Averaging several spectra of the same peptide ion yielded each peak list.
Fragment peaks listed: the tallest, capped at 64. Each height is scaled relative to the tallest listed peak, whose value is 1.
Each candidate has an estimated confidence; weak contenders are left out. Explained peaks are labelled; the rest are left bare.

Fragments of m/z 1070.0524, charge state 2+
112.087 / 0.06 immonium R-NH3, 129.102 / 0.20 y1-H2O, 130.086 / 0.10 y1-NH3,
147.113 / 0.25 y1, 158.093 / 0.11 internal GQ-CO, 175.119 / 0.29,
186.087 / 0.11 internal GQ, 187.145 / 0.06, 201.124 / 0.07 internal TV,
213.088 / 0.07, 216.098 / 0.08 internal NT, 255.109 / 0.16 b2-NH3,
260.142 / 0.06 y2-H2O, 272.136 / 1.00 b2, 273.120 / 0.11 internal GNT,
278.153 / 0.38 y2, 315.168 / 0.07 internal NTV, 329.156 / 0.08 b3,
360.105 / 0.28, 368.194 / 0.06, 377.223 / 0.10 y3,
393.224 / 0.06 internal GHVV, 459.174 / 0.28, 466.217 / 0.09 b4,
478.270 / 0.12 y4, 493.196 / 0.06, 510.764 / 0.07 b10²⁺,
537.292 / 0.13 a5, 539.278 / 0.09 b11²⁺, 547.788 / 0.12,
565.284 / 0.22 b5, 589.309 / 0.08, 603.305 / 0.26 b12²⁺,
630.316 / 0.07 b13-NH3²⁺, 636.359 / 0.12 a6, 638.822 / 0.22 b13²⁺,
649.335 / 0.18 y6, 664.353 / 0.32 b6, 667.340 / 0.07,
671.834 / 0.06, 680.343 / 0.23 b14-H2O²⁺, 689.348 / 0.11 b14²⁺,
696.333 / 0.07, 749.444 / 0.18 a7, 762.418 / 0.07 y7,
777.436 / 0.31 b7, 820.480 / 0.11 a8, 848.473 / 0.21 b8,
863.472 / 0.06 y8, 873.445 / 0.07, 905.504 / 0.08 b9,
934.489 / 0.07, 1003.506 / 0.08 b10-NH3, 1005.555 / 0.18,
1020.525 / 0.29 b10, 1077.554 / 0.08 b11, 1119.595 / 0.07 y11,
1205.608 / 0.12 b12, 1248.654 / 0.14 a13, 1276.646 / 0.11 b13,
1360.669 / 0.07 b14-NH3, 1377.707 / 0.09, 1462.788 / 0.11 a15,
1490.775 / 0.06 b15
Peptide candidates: {"RN(deam)GHVVIAGDGQATLGNTVMK": "secure"}
PTMs: deamidation on N2 | Formula: C89H151N29O30S | Matched intensity: 79% | Cleavages seen: 18 of 20 | From protein: ATP-dependent protease subunit HslV (hslV, P0A7B8) | Protein positions: 9-29

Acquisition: The sample was obtained from Escherichia coli. The fragmentation method was HCD.